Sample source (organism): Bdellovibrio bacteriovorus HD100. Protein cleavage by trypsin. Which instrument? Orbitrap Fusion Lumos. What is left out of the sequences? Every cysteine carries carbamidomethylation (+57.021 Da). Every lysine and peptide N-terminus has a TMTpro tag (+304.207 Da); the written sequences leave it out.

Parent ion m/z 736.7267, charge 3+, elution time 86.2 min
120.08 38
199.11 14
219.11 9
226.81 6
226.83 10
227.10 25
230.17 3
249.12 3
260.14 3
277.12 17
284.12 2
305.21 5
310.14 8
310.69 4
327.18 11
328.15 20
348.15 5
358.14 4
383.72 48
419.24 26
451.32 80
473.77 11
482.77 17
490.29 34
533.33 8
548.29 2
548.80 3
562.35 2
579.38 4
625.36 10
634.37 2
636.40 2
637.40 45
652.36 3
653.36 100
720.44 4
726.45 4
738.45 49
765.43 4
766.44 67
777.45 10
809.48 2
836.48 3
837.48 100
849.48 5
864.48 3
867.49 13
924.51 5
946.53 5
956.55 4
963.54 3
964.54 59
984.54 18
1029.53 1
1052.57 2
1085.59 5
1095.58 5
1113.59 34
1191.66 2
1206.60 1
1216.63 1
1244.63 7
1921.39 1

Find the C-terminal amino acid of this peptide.
K (lysine).

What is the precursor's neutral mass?
By the relation M = (m/z − 1.00728) × 3, M is 2207.158 Da.

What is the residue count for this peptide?
13 amino acid residues.

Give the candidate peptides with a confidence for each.
NAYIAFEMPETWK, secure, 99%

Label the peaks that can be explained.
y1 +K: 451.32
y2 +W: 637.40
y3 +T: 738.45
y4 +E: 867.49
y5 +P: 964.54
y5^2: 482.77
y6 +M: 1095.58
y6^2: 548.29
b2 +NA: 490.29
b3 +Y: 653.36
b4 +I: 766.44
b5 +A: 837.48
b6 +F: 984.54
b7 +E: 1113.59
b8 +M: 1244.63
y2-NH3^2: 310.69
y3-H2O: 720.44
y4-H2O: 849.48
y5-H2O: 946.53
y5-H2O^2: 473.77
a3: 625.36
a5: 809.48
a6: 956.55
a7: 1085.59
a8: 1216.63
PE-CO internal: 199.11
AF internal: 219.11
PE internal: 227.10
FE-CO internal: 249.12
FE internal: 277.12
PET-H2O internal: 310.14
PET internal: 328.15
AFE internal: 348.15
EMP internal: 358.14
imm F: 120.08
whole tag: 305.21
y6^2+i: 548.80